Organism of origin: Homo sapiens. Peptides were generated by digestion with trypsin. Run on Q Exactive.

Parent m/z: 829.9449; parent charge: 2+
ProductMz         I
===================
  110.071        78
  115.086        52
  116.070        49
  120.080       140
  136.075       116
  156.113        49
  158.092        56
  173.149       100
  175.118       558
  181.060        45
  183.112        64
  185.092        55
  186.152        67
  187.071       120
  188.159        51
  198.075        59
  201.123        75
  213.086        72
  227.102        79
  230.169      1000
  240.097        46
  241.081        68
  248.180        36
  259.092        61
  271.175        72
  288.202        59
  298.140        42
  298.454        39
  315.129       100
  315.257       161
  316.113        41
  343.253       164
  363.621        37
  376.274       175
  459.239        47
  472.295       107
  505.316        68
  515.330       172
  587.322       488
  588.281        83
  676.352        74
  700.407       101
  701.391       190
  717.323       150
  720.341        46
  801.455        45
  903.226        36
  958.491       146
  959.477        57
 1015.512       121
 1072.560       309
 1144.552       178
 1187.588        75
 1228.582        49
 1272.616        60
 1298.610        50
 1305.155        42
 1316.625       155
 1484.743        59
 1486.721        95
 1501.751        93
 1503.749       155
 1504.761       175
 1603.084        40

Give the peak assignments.
175.118 is y1, 288.202 is y2, 515.330 is y4, 701.391 is y6, 959.477 is y8, 1072.560 is y9, 1187.588 is y10, 1316.625 is y11, 343.253 is b1, 472.295 is b2, 587.322 is b3, 700.407 is b4, 958.491 is b6, 1015.512 is b7, 1144.552 is b8, 1272.616 is b9, 158.092 is y1-NH3, 271.175 is y2-NH3, 1298.610 is y11-H2O, 315.257 is a1, 187.071 is int. EG, 241.081 is int. EE-H2O, 259.092 is int. EE, 315.129 is int. GQ(deam)Q, 316.113 is int. EEG, 230.169 is intact tag

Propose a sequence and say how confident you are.
(tmt)-IEDLEEGQ(deam)QVIR 0.99

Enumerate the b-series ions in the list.
b1, b2, b3, b4, b6, b7, b8 and b9.

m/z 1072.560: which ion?
That peak, m/z 1072.560, is y9: the last 9 residues (LEEGQQVIR), charge 1+.

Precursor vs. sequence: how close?
Calculated m/z 829.9436 implies an error of +1.6 ppm.

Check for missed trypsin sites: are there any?
None.